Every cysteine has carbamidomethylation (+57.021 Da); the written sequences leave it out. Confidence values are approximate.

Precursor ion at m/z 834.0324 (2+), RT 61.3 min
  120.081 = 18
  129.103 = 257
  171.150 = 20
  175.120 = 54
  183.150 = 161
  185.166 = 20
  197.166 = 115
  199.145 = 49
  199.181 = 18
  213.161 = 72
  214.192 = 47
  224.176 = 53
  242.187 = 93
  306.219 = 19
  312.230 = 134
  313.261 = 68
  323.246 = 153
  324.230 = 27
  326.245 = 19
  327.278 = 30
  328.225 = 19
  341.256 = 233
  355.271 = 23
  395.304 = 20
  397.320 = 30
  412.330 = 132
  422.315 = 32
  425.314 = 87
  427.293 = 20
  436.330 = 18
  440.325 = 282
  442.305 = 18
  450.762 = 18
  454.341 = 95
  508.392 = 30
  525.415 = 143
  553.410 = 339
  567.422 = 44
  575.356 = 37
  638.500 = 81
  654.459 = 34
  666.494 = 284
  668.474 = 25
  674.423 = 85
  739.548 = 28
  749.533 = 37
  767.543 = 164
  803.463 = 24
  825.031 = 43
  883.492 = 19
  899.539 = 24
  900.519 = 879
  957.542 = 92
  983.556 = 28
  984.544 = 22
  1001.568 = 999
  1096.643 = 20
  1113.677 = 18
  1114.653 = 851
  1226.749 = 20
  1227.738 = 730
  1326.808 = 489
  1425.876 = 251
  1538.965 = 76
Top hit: KLVVLITPQ[Deamidated]VSSLLR, confident, 99%
Calculated mass: 1666.0393 Da
Explained intensity: 87%
Cleavages seen: 11 of 14
Species: Homo sapiens
Interpreted peaks:
  120.081 = 18 <?>
  129.103 = 257 <?>
  171.150 = 20 <int VV-CO>
  175.120 = 54 <y1>
  183.150 = 161 <?>
  185.166 = 20 <int LV-CO>
  197.166 = 115 <?>
  199.145 = 49 <int VV>
  199.181 = 18 <?>
  213.161 = 72 <int LV>
  214.192 = 47 <a2>
  224.176 = 53 <b2-H2O>
  242.187 = 93 <b2>
  306.219 = 19 <?>
  312.230 = 134 <int LVV>
  313.261 = 68 <a3>
  323.246 = 153 <b3-H2O>
  324.230 = 27 <b3-NH3>
  326.245 = 19 <int VLI>
  327.278 = 30 <?>
  328.225 = 19 <int LIT>
  341.256 = 233 <b3>
  355.271 = 23 <?>
  395.304 = 20 <?>
  397.320 = 30 <?>
  412.330 = 132 <a4>
  422.315 = 32 <b4-H2O>
  425.314 = 87 <int LVVL>
  427.293 = 20 <int VLIT>
  436.330 = 18 <?>
  440.325 = 282 <b4>
  442.305 = 18 <?>
  450.762 = 18 <y8++>
  454.341 = 95 <?>
  508.392 = 30 <?>
  525.415 = 143 <a5>
  553.410 = 339 <b5>
  567.422 = 44 <?>
  575.356 = 37 <y5>
  638.500 = 81 <a6>
  654.459 = 34 <?>
  666.494 = 284 <b6>
  668.474 = 25 <?>
  674.423 = 85 <y6>
  739.548 = 28 <a7>
  749.533 = 37 <b7-H2O>
  767.543 = 164 <b7>
  803.463 = 24 <y7>
  825.031 = 43 <prec-H2O++>
  883.492 = 19 <y8-NH3>
  899.539 = 24 <?>
  900.519 = 879 <y8>
  957.542 = 92 <?>
  983.556 = 28 <y9-H2O>
  984.544 = 22 <y9-NH3>
  1001.568 = 999 <y9>
  1096.643 = 20 <y10-H2O>
  1113.677 = 18 <?>
  1114.653 = 851 <y10>
  1226.749 = 20 <?>
  1227.738 = 730 <y11>
  1326.808 = 489 <y12>
  1425.876 = 251 <y13>
  1538.965 = 76 <y14>

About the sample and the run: The analysed material came from Homo sapiens. Enzymatic digestion was performed using trypsin. Fragmentation technique: HCD.